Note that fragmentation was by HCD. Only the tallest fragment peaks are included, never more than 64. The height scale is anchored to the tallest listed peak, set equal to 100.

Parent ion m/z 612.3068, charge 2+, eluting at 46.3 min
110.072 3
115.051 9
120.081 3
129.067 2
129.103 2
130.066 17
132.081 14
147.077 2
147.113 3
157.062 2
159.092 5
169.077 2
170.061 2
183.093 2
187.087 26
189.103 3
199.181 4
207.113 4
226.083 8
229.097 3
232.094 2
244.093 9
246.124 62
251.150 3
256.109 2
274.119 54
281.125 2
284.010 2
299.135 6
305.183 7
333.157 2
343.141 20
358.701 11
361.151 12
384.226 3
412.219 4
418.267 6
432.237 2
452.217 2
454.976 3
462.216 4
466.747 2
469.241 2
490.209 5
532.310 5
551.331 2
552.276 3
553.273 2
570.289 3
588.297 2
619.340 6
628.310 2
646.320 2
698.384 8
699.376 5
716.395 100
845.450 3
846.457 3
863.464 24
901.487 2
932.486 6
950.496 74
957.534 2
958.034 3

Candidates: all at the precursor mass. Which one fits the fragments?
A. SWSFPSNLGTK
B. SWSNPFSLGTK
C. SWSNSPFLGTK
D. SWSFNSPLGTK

A, peptide SWSFPSNLGTK.

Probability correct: 0.99
Peak assignments: 716.395: y7, 950.496: y9, 246.124: a2, 274.119: b2, 863.464: y8, 343.141: b3-H2O, 361.151: b3, 358.701: y7^2, 698.384: y7-H2O, 305.183: y3, 932.486: y9-H2O, 619.340: y6, 418.267: y4, 299.135: int(PSN), 159.092: imm W, 490.209: b4-H2O, 532.310: y5, 412.219: int(PSNL), 570.289: int(PSNLGT), 120.081: imm F, 846.457: y8-H2O iso1, 147.113: y1, 845.450: y8-H2O, 281.125: int(PSN-H2O), 129.103: y1-H2O, 432.237: y8^2, 333.157: a3, 466.747: y9-H2O^2, 256.109: b2-H2O, 469.241: int(PSNLG)